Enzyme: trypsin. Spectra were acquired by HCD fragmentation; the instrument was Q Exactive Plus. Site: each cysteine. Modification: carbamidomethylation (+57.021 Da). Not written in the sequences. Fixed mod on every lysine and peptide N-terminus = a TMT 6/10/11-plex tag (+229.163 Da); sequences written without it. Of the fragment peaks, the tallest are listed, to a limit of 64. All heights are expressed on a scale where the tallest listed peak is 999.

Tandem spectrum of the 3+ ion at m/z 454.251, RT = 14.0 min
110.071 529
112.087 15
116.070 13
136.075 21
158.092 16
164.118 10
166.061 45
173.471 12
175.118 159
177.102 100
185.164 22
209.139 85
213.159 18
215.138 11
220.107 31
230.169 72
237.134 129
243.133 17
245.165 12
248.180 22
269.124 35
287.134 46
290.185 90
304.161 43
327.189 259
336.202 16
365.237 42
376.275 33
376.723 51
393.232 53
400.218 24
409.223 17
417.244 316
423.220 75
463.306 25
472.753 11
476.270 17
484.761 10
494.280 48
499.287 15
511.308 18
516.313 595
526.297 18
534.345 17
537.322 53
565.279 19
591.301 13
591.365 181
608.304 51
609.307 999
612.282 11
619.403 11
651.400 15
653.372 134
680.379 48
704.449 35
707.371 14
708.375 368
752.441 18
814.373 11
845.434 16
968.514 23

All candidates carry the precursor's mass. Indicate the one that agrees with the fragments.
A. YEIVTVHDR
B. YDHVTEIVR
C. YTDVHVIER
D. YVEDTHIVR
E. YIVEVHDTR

C, peptide YTDVHVIER.

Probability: 99%
Annotated peaks: 175.118 (y_1), 304.161 (y_2), 417.244 (y_3), 516.313 (y_4), 653.372 (y_5), 327.189 (y_5 2+), 752.441 (y_6), 376.723 (y_6 2+), 968.514 (y_8), 484.761 (y_8 2+), 393.232 (b_1), 494.280 (b_2), 609.307 (b_3), 708.375 (b_4), 845.434 (b_5), 423.220 (b_5 2+), 472.753 (b_6 2+), 158.092 (y_1-NH3), 287.134 (y_2-NH3), 400.218 (y_3-NH3), 499.287 (y_4-NH3), 476.270 (b_2-H2O), 591.301 (b_3-H2O), 365.237 (a_1), 680.379 (a_4), 185.164 (internal-VI-CO), 209.139 (internal-VH-CO), 213.159 (internal-VI), 215.138 (internal-IE-CO), 237.134 (internal-VH), 243.133 (internal-IE), 336.202 (internal-VHV), 110.071 (H immonium), 112.087 (R-NH3 immonium), 136.075 (Y immonium), 230.169 (whole tag)